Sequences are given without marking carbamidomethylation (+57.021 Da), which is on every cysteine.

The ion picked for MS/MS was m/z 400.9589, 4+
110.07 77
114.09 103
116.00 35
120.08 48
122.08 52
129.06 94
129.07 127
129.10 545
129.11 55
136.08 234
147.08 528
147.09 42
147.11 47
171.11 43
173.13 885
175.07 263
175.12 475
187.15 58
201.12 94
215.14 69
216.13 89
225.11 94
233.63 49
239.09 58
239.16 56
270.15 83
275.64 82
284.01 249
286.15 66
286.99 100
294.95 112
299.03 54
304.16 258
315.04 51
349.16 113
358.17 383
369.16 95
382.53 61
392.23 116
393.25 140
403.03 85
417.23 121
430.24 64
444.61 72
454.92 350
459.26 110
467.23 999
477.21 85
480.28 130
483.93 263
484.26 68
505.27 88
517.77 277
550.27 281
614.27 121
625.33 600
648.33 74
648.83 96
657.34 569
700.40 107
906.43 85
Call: SSISKKDQIM[Oxidation]YER
How sure: 0.99
Competing matches: -
PTMs: oxidation on M10
Intensity explained: 46%
Cleavages seen: 7 of 12
Protein match: Nuclear valosin-containing protein-like (NVL, O15381)
Protein positions: 837-849
Order taken from the database: S4-I9
Ion assignments: imm Y = 136.08; a2 = 147.08; b2 = 175.07; y1 = 175.12; y3-H2O^2 = 225.11; b3-H2O = 270.15; y2-H2O = 286.15; y2 = 304.16; y3 = 467.23; y7-NH3^2 = 477.21; y12^3 = 505.27; y4-CH4SO = 550.27; y4 = 614.27; y10-CH4SO^2 = 625.33; y10-H2O^2 = 648.33; y10-NH3^2 = 648.83; y10^2 = 657.34; y7-CH4SO = 906.43

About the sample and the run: Sample organism: Homo sapiens. The proteins had been digested by trypsin. Fragmented by HCD.